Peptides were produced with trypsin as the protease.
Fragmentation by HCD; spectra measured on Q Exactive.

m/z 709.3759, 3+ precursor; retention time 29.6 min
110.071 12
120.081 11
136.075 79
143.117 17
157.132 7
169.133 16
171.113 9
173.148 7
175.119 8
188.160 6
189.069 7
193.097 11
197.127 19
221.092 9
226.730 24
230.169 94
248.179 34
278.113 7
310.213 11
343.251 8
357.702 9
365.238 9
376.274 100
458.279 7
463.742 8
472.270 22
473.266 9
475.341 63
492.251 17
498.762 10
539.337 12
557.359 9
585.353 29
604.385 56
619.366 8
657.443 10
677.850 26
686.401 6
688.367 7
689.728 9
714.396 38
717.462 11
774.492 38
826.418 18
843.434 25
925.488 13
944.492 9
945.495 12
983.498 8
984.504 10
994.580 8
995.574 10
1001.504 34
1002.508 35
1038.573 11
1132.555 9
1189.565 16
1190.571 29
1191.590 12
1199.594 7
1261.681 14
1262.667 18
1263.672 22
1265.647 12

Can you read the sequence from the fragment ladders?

Precursor m/z 709.3759, charge 3+, neutral mass 2125.106 Da.

y ladder from the C-terminus, baseline water + proton = 19.018:
y1 376.274: +357.256 = K(+229.16)
y2 475.341: +99.067 = V
y3 604.385: +129.044 = E
y4 717.462: +113.077 = L/I
y5 774.492: +57.030 = G
y7 994.580: +220.088 = a gap that could be G + Y
From the last y ion to the whole peptide (MH+): 1131.53 = a gap (residues unknown)

b series, N-terminal end first, starting from the mass of a proton (1.007):
b2 472.270: +471.263 = a gap that could be N + Q, after taking off the terminal +229.16
b3 585.353: +113.083 = L/I
b4 714.396: +129.043 = E
b5 843.434: +129.038 = E
b6 944.492: +101.058 = T
b7 1001.504: +57.012 = G
b8 1132.555: +131.051 = M
b9 1189.565: +57.010 = G

Given the precursor mass, the b ion at 1189.565 and the y ion at 774.492 break bonds that are 163.06 apart: Y

Together the steps give <471.263>LEETGMGYGLEVK[TMT6plex], with each open stretch written as its mass. Each L may be isoleucine.

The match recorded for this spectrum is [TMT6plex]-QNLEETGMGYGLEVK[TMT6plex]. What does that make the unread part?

[TMT6plex]-QN weighs 471.264, for the gap of 471.263.
Its calculated mass is 2125.113 Da, and the precursor gives 2125.106.

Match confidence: high, 99%
Assignments: Imm-Y (136.08), int. GL-CO (143.12), int. GL (171.11), int. GM (189.07), int. GY-CO (193.10), int. GY (221.09), tag ion (230.17), int. GYG (278.11), y1 (376.27), b2 (472.27), b2+i (473.27), y2 (475.34), a3 (557.36), b3 (585.35), y3 (604.39), a4 (686.40), b4 (714.40), y4 (717.46), y5 (774.49), b5-NH3 (826.42), b5 (843.43), b6 (944.49), b7-H2O (983.50), y7 (994.58), b7 (1001.50), b7+i (1002.51), b8 (1132.56), b9 (1189.57)